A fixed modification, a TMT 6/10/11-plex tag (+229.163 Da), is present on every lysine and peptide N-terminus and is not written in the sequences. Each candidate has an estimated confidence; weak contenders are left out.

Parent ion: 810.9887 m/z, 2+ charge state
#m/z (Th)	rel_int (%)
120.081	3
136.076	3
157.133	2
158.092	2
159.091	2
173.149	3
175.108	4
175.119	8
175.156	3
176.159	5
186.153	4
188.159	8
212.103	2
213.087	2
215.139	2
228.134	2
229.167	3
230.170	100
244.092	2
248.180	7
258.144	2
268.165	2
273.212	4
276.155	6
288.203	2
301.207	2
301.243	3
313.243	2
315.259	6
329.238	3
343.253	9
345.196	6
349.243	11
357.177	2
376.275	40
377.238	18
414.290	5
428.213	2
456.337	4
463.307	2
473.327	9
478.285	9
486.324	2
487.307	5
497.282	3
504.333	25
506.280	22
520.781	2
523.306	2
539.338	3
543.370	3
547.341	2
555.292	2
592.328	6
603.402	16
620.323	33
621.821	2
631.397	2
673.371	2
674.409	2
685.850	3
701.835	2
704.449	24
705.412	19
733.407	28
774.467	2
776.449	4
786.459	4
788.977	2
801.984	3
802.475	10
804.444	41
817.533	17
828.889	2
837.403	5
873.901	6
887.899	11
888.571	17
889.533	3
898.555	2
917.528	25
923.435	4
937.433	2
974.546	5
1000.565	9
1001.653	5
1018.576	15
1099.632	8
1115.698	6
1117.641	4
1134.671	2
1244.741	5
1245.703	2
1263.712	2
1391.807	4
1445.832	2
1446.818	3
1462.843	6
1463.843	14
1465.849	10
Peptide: FENLALTVQK (confidence 99%)
Modifications: only the fixed ones | Calculated mass: 1619.9652 Da | Precursor mass error: -1.5 ppm | Explained intensity: 70% | Organism: Drosophila melanogaster | Neutral mass: 1619.963 Da
Explained peaks: 230.170 is cleaved tag, 804.444 is b5, 376.275 is y1, 620.323 is b3, 733.407 is b4, 917.528 is b6, 504.333 is y2, 704.449 is y4, 506.280 is b2, 705.412 is a4, 377.238 is b1, 817.533 is y5, 888.571 is y6, 603.402 is y3, 1018.576 is b7, 349.243 is a1, 802.475 is parent-NH3²⁺, 478.285 is a2, 1000.565 is b7-H2O, 1099.632 is b8-H2O, 592.328 is a3, 1115.698 is y8, 1244.741 is y9, 1001.653 is y7, 487.307 is y2-NH3, 776.449 is a5, 1117.641 is b8, 120.081 is imm. F, 801.984 is parent-H2O²⁺, 889.533 is a6, 228.134 is int(NL), 1245.703 is b9, 244.092 is int(EN), 215.139 is int(LT), 357.177 is int(ENL), 428.213 is int(ENLA), 486.324 is y2-H2O

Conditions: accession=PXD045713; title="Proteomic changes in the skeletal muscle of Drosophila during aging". In terms of species, the sample is from Drosophila melanogaster. The protease used was trypsin. The instrument in this experiment was Orbitrap Fusion; ions were fragmented by HCD.